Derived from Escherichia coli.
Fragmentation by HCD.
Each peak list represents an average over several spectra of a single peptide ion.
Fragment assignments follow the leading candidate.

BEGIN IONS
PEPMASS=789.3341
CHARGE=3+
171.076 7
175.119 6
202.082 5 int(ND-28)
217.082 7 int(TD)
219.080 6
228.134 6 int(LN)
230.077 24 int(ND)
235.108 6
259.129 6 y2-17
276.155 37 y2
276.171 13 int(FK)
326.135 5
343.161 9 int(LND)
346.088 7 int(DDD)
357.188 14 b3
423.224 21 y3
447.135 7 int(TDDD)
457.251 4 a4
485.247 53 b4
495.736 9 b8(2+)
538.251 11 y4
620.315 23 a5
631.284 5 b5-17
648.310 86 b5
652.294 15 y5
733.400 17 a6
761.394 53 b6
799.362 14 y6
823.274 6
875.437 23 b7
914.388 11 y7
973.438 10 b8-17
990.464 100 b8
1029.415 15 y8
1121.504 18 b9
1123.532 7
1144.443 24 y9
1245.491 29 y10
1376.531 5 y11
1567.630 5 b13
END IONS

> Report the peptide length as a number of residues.
It has 19 residues.

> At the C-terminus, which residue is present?
E (glutamate).

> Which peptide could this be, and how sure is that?
RAEQYLNDMTDDDFNDFKE
Reliability: 99%